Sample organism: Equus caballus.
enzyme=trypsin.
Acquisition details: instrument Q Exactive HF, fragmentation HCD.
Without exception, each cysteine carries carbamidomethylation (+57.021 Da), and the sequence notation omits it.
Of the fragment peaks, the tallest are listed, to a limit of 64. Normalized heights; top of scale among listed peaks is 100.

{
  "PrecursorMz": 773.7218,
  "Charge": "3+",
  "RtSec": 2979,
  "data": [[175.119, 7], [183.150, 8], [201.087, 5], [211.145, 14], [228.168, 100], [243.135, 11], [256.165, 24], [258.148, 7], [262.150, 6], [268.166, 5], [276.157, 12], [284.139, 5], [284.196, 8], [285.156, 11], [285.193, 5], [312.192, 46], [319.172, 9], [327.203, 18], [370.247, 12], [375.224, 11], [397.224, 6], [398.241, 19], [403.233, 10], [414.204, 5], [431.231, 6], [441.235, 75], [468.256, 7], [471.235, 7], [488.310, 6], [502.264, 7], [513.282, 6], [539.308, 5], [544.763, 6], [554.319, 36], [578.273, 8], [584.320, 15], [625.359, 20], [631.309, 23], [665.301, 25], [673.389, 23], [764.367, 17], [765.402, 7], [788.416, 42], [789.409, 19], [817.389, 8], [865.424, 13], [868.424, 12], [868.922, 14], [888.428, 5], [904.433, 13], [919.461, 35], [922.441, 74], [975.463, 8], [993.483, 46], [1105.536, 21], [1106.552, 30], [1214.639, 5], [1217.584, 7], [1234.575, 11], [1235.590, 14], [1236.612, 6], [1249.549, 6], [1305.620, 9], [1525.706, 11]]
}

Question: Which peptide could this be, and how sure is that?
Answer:
1. AALAAWPLGYAEWMDGQLVEK | confident, 99%

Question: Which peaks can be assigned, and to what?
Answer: 228.17 [a3], 256.17 [b3], 258.15 [y2-H2O], 268.17 [internal PLG], 276.16 [y2], 327.20 [b4], 370.25 [a5], 375.22 [y3], 397.22 [internal WPL], 398.24 [b5], 431.23 [internal PLGY], 488.31 [y4], 502.26 [internal PLGYA], 544.76 [y9-NH3 2+], 584.32 [b6], 631.31 [internal PLGYAE], 673.39 [y6], 788.42 [y7], 868.42 [y15 2+], 868.92 [y15 2+ isotope], 919.46 [y8], 1105.54 [y9], 1214.64 [b12], 1234.58 [y10], 1305.62 [y11], 1525.71 [y13]

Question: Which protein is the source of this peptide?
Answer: Multiple inositol polyphosphate phosphatase 1 (MINPP1, A0A9L0TIY7), residues 130 to 150.

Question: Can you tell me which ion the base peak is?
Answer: The peak at m/z 228.168 is the ion a3, which here means the first 3 residues (AAL), charge 1+, minus CO.

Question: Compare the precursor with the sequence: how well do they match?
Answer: The error is +1.3 ppm relative to the theoretical m/z of 773.7208.